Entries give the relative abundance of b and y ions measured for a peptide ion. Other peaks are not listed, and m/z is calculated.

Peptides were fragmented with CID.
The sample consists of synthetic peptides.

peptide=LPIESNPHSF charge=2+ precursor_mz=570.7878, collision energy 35
(166.086 8) [y1]
(211.144 12) [b2]
(253.118 8) [y2]
(301.140 2) [y5^2]
(324.228 7) [b3]
(344.656 3) [y6^2]
(390.177 20) [y3]
(409.177 1) [y7^2]
(444.732 17) [b8^2]
(453.271 14) [b4]
(465.719 13) [y8^2]
(487.230 58) [y4]
(488.248 99) [b9^2]
(514.246 100) [y9^2]
(540.303 10) [b5]
(601.273 4) [y5]
(654.346 7) [b6]
(688.305 24) [y6]
(751.398 7) [b7]
(817.348 26) [y7]
(888.457 12) [b8]
(930.432 23) [y8]
(975.489 17) [b9]
(1027.484 4) [y9]

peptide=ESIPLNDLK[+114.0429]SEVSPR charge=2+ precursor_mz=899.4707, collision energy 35
(272.172 2) [y2]
(359.204 9) [y3]
(458.272 3) [y4]
(587.315 3) [y5]
(629.823 2) [y10^2]
(674.347 12) [y6]
(734.891 100) [y12^2]
(791.433 9) [y13^2]
(834.949 1) [y14^2]
(882.457 6) [b8]
(916.485 6) [y7]
(1029.569 4) [y8]
(1124.595 2) [b9]
(1144.596 4) [y9]
(1258.639 5) [y10]
(1439.738 3) [b12]
(1468.775 5) [y12]
(1526.770 2) [b13]

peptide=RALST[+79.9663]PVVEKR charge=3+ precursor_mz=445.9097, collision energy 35
(152.111 2) [y2^2]
(175.119 6) [y1]
(228.146 1) [b2]
(266.166 10) [y4^2]
(303.214 17) [y2]
(315.700 2) [y5^2]
(341.230 7) [b3]
(353.668 2) [b6^2]
(364.227 100) [y6^2]
(403.202 10) [b7^2]
(428.262 19) [b4]
(432.257 17) [y3]
(452.736 1) [b8^2]
(454.734 2) [y7^2]
(498.250 1) [y8^2]
(517.258 4) [b9^2]
(531.325 37) [y4]
(554.792 1) [y9^2]
(581.305 1) [b10^2]
(590.310 6) [y10^2]
(609.276 6) [b5]
(630.393 5) [y5]
(706.328 2) [b6]
(727.446 1) [y6]
(805.397 4) [b7]
(1033.508 2) [b9]

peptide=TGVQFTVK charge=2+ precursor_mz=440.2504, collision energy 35
(147.113 7) [y1]
(159.076 17) [b2]
(246.181 5) [y2]
(258.145 25) [b3]
(311.682 1) [y5^2]
(347.229 10) [y3]
(361.216 36) [y6^2]
(386.203 10) [b4]
(389.727 4) [y7^2]
(494.297 37) [y4]
(533.272 4) [b5]
(622.356 100) [y5]
(634.320 3) [b6]
(721.424 39) [y6]
(733.388 6) [b7]
(778.446 18) [y7]

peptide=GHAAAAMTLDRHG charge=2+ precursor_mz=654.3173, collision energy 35
(195.088 25) [b2]
(213.098 8) [y2]
(266.125 38) [b3]
(305.642 4) [b7^2]
(337.162 29) [b4]
(356.166 21) [b8^2]
(369.199 54) [y3]
(408.199 54) [b5]
(412.708 4) [b9^2]
(470.221 12) [b10^2]
(479.236 67) [b6]
(484.226 29) [y4]
(548.272 25) [b11^2]
(557.277 38) [y11^2]
(597.310 38) [y5]
(610.277 58) [b7]
(616.801 100) [b12^2]
(625.807 29) [y12^2]
(698.358 46) [y6]
(711.324 21) [b8]
(824.408 21) [b9]
(829.398 75) [y7]
(900.436 92) [y8]
(939.435 42) [b10]
(971.473 54) [y9]
(1042.510 58) [y10]
(1095.536 42) [b11]
(1113.547 62) [y11]

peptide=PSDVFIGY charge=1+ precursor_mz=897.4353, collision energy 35
(300.119 23) [b3]
(399.187 20) [b4]
(499.255 6) [y4]
(546.256 64) [b5]
(598.324 2) [y5]
(659.340 100) [b6]
(716.361 30) [b7]

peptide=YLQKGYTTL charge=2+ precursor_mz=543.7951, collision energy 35
(233.150 24) [y2]
(277.155 38) [b2]
(334.197 13) [y3]
(377.200 3) [b6^2]
(405.213 27) [b3]
(427.724 3) [b7^2]
(462.263 6) [y8^2]
(478.248 55) [b8^2]
(497.261 5) [y4]
(533.308 9) [b4]
(554.282 5) [y5]
(590.330 6) [b5]
(682.377 29) [y6]
(753.393 34) [b6]
(810.436 100) [y7]
(854.441 36) [b7]
(923.520 4) [y8]
(955.488 28) [b8]

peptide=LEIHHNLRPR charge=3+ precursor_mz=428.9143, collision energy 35
(243.134 16) [b2]
(272.172 1) [y2]
(328.204 5) [y5^2]
(396.733 34) [y6^2]
(465.262 37) [y7^2]
(493.277 3) [b4]
(521.805 100) [y8^2]
(586.326 15) [y9^2]

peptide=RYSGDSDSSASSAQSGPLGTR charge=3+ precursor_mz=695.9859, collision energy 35
(272.166 3) [y5^2]
(276.167 5) [y2]
(333.188 26) [y3]
(391.159 2) [b7^2]
(407.204 1) [b3]
(408.222 6) [y8^2]
(434.675 3) [b8^2]
(443.741 3) [y9^2]
(446.272 3) [y4]
(464.225 1) [b4]
(478.191 5) [b9^2]
(487.257 5) [y10^2]
(513.710 12) [b10^2]
(530.773 7) [y11^2]
(543.325 41) [y5]
(557.226 17) [b11^2]
(566.291 4) [y12^2]
(579.252 2) [b5]
(600.346 96) [y6]
(609.807 7) [y13^2]
(636.260 25) [b13^2]
(653.323 4) [y14^2]
(666.284 9) [b6]
(687.378 70) [y7]
(743.806 100) [b15^2]
(754.353 10) [y16^2]
(772.316 42) [b16^2]
(781.311 5) [b7]
(811.866 3) [y17^2]
(815.437 41) [y8]
(820.843 2) [b17^2]
(868.343 25) [b8]
(877.385 44) [b18^2]
(886.474 17) [y9]
(905.896 10) [b19^2]
(955.375 9) [b9]
(956.419 18) [b20^2]
(965.425 3) [y20^2]
(973.506 8) [y10]
(1026.412 10) [b10]
(1060.538 7) [y11]
(1113.444 7) [b11]
(1131.575 1) [y12]
(1200.476 5) [b12]
(1271.513 6) [b13]

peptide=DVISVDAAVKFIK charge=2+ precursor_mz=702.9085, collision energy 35
(215.103 12) [b2]
(260.197 4) [y2]
(328.187 11) [b3]
(388.755 1) [y7^2]
(407.265 20) [y3]
(415.219 14) [b4]
(446.269 5) [y8^2]
(495.803 20) [y9^2]
(499.779 1) [b10^2]
(514.287 4) [b5]
(535.360 22) [y4]
(539.319 44) [y10^2]
(573.314 2) [b11^2]
(595.861 100) [y11^2]
(629.314 8) [b6]
(634.429 16) [y5]
(645.395 19) [y12^2]
(705.466 1) [y6]
(771.388 7) [b8]
(776.503 43) [y7]
(870.457 12) [b9]
(891.530 88) [y8]
(990.598 30) [y9]
(998.552 3) [b10]
(1077.630 77) [y10]
(1145.620 16) [b11]
(1190.714 15) [y11]
(1258.704 14) [b12]

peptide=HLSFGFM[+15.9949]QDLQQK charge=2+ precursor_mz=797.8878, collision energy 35
(251.150 27) [b2]
(275.171 5) [y2]
(338.182 6) [b3]
(345.174 2) [b6^2]
(380.203 1) [y6^2]
(403.230 5) [y3]
(485.251 5) [b4]
(516.314 35) [y4]
(527.255 15) [y8^2]
(540.234 4) [b9^2]
(542.272 8) [b5]
(555.766 2) [y9^2]
(596.776 6) [b10^2]
(629.300 8) [y10^2]
(631.341 10) [y5]
(660.806 5) [b11^2]
(672.816 3) [y11^2]
(689.341 16) [b6]
(724.835 15) [b12^2]
(729.358 13) [y12^2]
(759.400 11) [y6]
(836.376 9) [b7]
(906.435 12) [y7]
(964.435 8) [b8]
(1053.503 14) [y8]
(1079.462 38) [b9]
(1110.525 27) [y9]
(1192.546 14) [b10]
(1257.593 26) [y10]
(1320.604 13) [b11]
(1344.625 100) [y11]
(1448.663 20) [b12]
(1457.709 6) [y12]

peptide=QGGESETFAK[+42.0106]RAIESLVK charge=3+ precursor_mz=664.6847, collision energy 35
(243.109 4) [b3]
(246.181 5) [y2]
(288.174 2) [y5^2]
(344.716 2) [y6^2]
(359.265 2) [y3]
(372.151 2) [b4]
(380.234 1) [y7^2]
(446.297 17) [y4]
(458.285 18) [y8^2]
(459.183 3) [b5]
(539.246 4) [b10^2]
(543.338 15) [y9^2]
(575.340 16) [y5]
(578.856 34) [y10^2]
(588.226 5) [b6]
(617.297 3) [b11^2]
(652.390 34) [y11^2]
(652.815 99) [b12^2]
(688.424 8) [y6]
(689.274 3) [b7]
(702.914 78) [y12^2]
(709.357 1) [b13^2]
(759.461 9) [y7]
(767.435 43) [y13^2]
(773.878 4) [b14^2]
(810.951 100) [y14^2]
(817.394 2) [b15^2]
(836.342 2) [b8]
(873.936 4) [b16^2]
(875.473 11) [y15^2]
(903.983 31) [y16^2]
(907.379 2) [b9]
(915.562 10) [y8]
(923.471 7) [b17^2]
(932.494 15) [y17^2]
(1085.668 2) [y9]

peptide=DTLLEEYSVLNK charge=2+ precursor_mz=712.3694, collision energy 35
(217.082 2) [b2]
(261.156 21) [y2]
(330.166 22) [b3]
(374.240 28) [y3]
(426.727 3) [y7^2]
(443.250 30) [b4]
(473.308 33) [y4]
(491.248 2) [y8^2]
(547.790 9) [y9^2]
(560.340 44) [y5]
(572.293 30) [b5]
(604.332 24) [y10^2]
(654.856 19) [y11^2]
(701.335 31) [b6]
(723.404 34) [y6]
(852.446 49) [y7]
(864.399 32) [b7]
(951.431 22) [b8]
(981.489 100) [y8]
(1050.499 18) [b9]
(1094.573 37) [y9]
(1163.583 27) [b10]
(1207.657 14) [y10]
(1277.626 11) [b11]

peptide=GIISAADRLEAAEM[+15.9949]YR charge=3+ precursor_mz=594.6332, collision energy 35
(175.119 2) [y1]
(243.112 3) [y3^2]
(284.197 11) [b3]
(307.634 5) [y4^2]
(338.182 8) [y2]
(343.152 8) [y5^2]
(371.229 4) [b4]
(378.671 9) [y6^2]
(392.719 4) [b8^2]
(442.266 7) [b5]
(443.192 5) [y7^2]
(449.261 8) [b9^2]
(485.218 9) [y3]
(499.734 6) [y8^2]
(513.303 51) [b6]
(549.301 35) [b11^2]
(577.785 9) [y9^2]
(584.820 50) [b12^2]
(614.260 25) [y4]
(628.330 6) [b7]
(635.298 12) [y10^2]
(649.341 9) [b13^2]
(670.817 34) [y11^2]
(685.297 23) [y5]
(706.335 33) [y12^2]
(722.859 14) [b14^2]
(749.851 100) [y13^2]
(756.334 31) [y6]
(784.431 9) [b8]
(804.390 15) [b15^2]
(806.393 59) [y14^2]
(862.935 2) [y15^2]
(885.377 8) [y7]
(897.515 5) [b9]
(1026.558 6) [b10]
(1097.595 5) [b11]